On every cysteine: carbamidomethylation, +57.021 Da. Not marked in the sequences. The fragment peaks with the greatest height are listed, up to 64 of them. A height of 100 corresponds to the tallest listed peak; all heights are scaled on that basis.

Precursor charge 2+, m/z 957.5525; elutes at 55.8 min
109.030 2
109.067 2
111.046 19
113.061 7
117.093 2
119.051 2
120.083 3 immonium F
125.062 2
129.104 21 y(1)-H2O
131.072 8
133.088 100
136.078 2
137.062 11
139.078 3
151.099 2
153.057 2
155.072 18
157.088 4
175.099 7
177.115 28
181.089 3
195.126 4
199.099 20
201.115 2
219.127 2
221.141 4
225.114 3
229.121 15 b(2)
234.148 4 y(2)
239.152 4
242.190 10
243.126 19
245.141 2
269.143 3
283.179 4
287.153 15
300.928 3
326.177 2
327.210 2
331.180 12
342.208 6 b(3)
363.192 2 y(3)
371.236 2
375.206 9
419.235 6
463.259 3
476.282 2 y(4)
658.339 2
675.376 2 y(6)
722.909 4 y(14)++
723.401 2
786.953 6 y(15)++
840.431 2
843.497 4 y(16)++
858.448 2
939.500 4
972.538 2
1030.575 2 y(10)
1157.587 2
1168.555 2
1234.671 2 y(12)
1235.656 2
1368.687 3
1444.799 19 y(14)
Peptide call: VEIKPLGFNAAVQALESK, high
Chemical formula: C87H144N22O26 | Calculated monoisotopic mass: 1913.0622 Da | Intensity explained: 20% | Backbone bonds with an ion: 9 of 17 | Organism: Brochothrix thermosphacta | Order taken from the database: V1-E2, P5-L6, G7-F8, N9-V12, Q13-A14, S17-K18

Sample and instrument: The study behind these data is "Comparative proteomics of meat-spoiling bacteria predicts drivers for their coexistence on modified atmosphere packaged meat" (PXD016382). Experimental condition: material: bacterial cells; medium: meat simulation medium; time: exponential growth phase. Proteolysis was carried out with trypsin. Recorded with HCD fragmentation (instrument: Q Exactive HF-X).